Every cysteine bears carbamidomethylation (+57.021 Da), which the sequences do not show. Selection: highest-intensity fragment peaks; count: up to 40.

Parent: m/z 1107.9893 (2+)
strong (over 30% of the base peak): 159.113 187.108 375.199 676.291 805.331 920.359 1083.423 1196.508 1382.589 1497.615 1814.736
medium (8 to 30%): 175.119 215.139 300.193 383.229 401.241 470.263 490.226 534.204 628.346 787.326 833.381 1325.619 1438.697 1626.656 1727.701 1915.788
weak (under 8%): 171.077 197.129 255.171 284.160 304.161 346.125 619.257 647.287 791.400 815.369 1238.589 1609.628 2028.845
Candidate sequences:
1. SVLTSTEDWLYDEGEDAER | near certain
Calculated mass: 2213.9601 Da
Neutral mass: 2213.964 Da
Peak labels: 159.113: a2, 175.119: y1, 187.108: b2, 197.129: int LT-H2O, 215.139: int LT, 300.193: b3, 304.161: y2, 346.125: int TED, 375.199: y3, 383.229: b4-H2O, 401.241: b4, 470.263: b5-H2O, 490.226: y4, 676.291: y6, 787.326: y7-H2O, 805.331: y7, 920.359: y8, 1083.423: y9, 1196.508: y10, 1382.589: y11, 1497.615: y12, 1609.628: y13-NH3, 1626.656: y13, 1727.701: y14, 1814.736: y15, 1915.788: y16
Looks chimeric with: DLYANTVLSGGTTMYPGIADR, charge 2, m/z 1108.05; its peaks: 628.346: y6, 791.400: y7, 1238.589: y12, 1325.619: y13, 1438.697: y14

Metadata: Protease used: trypsin. MS/MS fragmentation: HCD.